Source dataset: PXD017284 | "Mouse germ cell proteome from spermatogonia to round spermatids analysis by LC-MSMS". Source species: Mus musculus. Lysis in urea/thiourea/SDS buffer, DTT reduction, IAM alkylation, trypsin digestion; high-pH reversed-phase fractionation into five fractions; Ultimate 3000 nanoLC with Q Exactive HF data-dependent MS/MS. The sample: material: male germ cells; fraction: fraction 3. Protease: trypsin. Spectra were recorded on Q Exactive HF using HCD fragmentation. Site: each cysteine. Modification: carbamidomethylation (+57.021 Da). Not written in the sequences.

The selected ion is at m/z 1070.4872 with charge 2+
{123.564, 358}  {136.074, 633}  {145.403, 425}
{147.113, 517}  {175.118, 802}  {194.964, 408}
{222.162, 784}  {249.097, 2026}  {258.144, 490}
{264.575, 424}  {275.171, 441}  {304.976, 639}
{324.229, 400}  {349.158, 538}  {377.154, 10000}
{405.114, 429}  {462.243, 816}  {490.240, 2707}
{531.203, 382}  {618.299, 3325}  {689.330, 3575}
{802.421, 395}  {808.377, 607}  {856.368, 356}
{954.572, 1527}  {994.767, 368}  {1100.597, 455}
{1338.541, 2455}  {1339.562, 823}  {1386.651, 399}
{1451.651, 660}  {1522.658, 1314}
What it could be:
- (-17.03)-QHQIQAIGGCQQCEMLQK (99%)
Mods: cyclisation to pyroglutamate on the N-terminus; Molecular formula: C87H142N28O29S3; Precursor error: -2.9 ppm; Organism: Mus musculus; Residues whose order the peaks leave open: Q1-H2, G8-Q12, C13-L16
Assigned peaks:
{123.564, 358}(?)  {136.074, 633}(?)  {145.403, 425}(?)
{147.113, 517}(y1)  {175.118, 802}(?)  {194.964, 408}(?)
{222.162, 784}(?)  {249.097, 2026}(b2)  {258.144, 490}(y2-NH3)
{264.575, 424}(?)  {275.171, 441}(y2)  {304.976, 639}(?)
{324.229, 400}(?)  {349.158, 538}(a3)  {377.154, 10000}(b3)
{405.114, 429}(?)  {462.243, 816}(a4)  {490.240, 2707}(b4)
{531.203, 382}(?)  {618.299, 3325}(b5)  {689.330, 3575}(b6)
{802.421, 395}(b7)  {808.377, 607}(y6)  {856.368, 356}(?)
{954.572, 1527}(?)  {994.767, 368}(?)  {1100.597, 455}(?)
{1338.541, 2455}(y11)  {1339.562, 823}(?)  {1386.651, 399}(?)
{1451.651, 660}(y12)  {1522.658, 1314}(y13)